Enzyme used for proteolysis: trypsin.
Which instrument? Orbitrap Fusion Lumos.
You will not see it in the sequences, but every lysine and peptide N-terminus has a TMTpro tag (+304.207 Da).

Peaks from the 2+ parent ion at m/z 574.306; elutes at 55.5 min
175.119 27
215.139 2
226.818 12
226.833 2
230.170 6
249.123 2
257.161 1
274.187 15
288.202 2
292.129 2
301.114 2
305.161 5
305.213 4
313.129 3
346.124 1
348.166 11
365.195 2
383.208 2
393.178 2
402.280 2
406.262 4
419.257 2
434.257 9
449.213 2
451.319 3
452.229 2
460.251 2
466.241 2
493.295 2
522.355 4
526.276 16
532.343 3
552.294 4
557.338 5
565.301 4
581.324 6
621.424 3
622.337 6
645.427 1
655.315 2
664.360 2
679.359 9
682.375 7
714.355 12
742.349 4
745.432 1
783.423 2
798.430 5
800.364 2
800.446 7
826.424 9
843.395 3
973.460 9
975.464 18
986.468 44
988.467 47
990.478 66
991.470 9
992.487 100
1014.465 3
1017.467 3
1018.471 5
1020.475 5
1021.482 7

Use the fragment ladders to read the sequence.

Precursor neutral mass is 1146.597 Da (m/z 574.306, charge state 2+).

y series, C-terminal end first, starting from the mass of water plus a proton (19.018):
y1 175.119: +156.101 = R
y ion 526.276: +351.157 = a gap that this step does not resolve
y ion 655.315: +129.039 = E
y ion 742.349: +87.034 = S
Last y ion to whole peptide (MH+): 405.26 = T with the terminal +304.21

b series from the N-terminal end, starting value H+ (1.007):
b1 406.262: +405.255 = T with the terminal +304.21
b2 493.295: +87.033 = S
b3 622.337: +129.042 = E
b4 679.359: +57.022 = G
b5 826.424: +147.065 = F
Gap from the last b ion to MH+ - H2O: 303.17 = a gap that could be F + R

Given the precursor mass, the b ion at 826.424 and the y ion at 175.119 break bonds that are 147.07 apart: F

The peptide in the match is TSEGFFR, at 1146.599 Da by calculation.

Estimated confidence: 99%
Peaks accounted for: {"y1": 175.119, "y2-NH3": 305.161, "intact tag": 305.213, "b1": 406.262, "y3-NH3": 452.229, "b2": 493.295, "y4": 526.276, "p-H2O²⁺": 565.301, "b3": 622.337, "y5": 655.315, "b4": 679.359, "y6": 742.349, "a5": 798.430, "b5": 826.424}